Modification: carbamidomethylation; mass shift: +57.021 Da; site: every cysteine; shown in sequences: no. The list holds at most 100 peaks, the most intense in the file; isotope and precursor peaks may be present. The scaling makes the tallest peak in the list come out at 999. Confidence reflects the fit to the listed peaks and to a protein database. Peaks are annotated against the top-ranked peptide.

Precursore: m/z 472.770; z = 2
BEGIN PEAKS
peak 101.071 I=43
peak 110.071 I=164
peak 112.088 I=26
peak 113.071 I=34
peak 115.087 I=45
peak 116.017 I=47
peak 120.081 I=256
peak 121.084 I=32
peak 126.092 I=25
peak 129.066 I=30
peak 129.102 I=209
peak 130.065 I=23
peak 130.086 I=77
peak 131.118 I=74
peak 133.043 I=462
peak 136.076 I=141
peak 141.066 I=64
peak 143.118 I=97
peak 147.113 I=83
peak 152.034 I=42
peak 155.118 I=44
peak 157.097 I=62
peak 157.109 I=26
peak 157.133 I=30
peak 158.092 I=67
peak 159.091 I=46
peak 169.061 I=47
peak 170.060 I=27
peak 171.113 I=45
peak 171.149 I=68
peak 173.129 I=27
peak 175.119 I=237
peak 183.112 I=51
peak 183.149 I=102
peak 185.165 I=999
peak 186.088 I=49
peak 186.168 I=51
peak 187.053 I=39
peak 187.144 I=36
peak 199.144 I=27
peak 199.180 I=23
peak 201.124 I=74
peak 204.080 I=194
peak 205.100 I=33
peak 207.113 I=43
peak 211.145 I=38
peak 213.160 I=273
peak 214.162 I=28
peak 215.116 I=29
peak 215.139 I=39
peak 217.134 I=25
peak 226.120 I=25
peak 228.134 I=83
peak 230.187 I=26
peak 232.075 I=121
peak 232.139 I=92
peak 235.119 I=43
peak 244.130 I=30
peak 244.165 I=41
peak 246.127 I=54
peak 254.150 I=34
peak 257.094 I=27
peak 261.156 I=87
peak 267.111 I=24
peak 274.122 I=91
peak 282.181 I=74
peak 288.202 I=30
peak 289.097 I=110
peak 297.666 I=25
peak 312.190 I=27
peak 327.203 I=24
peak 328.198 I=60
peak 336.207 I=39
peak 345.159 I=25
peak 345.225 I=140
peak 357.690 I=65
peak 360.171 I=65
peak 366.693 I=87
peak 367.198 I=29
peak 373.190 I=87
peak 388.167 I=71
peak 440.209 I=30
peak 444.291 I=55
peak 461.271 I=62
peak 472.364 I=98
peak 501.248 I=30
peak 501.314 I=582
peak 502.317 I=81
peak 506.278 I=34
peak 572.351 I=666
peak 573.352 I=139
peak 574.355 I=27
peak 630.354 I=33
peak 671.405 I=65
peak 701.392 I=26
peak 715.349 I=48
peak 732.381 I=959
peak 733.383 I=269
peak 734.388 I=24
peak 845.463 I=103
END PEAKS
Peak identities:
  101.071 AG-CO internal
  112.088 imm R-NH3
  129.066 AG internal
  129.102 GV-CO internal
  133.043 imm C(cam)
  143.118 LG-CO internal
  157.097 GV internal
  157.109 y1-H2O
  158.092 y1-NH3
  171.113 LG internal
  175.119 y1
  185.165 a2
  186.168 a2 isotope
  204.080 CA-CO internal
  213.160 b2
  214.162 b2 isotope
  215.116 y2-NH3
  228.134 AGV internal
  232.075 CA internal
  232.139 y2
  246.127 LC-CO internal
  274.122 LC internal
  289.097 CAG internal
  327.203 GVLG internal
  328.198 y3-NH3
  345.159 LCA internal
  345.225 y3
  366.693 y7²⁺
  367.198 y7²⁺ isotope
  373.190 b3
  388.167 CAGV internal
  444.291 y4
  501.248 b5
  501.314 y5
  502.317 y5 isotope
  572.351 y6
  573.352 y6 isotope
  574.355 y6 2nd isotope
  715.349 y7-NH3
  732.381 y7
  733.383 y7 isotope
  734.388 y7 2nd isotope
  845.463 y8
Peptide call: VLCAGVLGR
Estimated confidence: very high
Chemical formula: C40H73N13O11S | Calculated mass: 943.5273 Da | Intensity explained: 70% | Backbone bonds with an ion: 8 of 8

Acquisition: The sample was sourced from Salmo salar. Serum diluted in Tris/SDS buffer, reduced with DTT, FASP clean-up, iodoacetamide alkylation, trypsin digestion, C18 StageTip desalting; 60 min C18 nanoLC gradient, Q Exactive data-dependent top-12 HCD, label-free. Recorded for this sample: material: blood serum. Enzyme used for proteolysis: trypsin. Fragmentation: HCD; instrument: Q Exactive.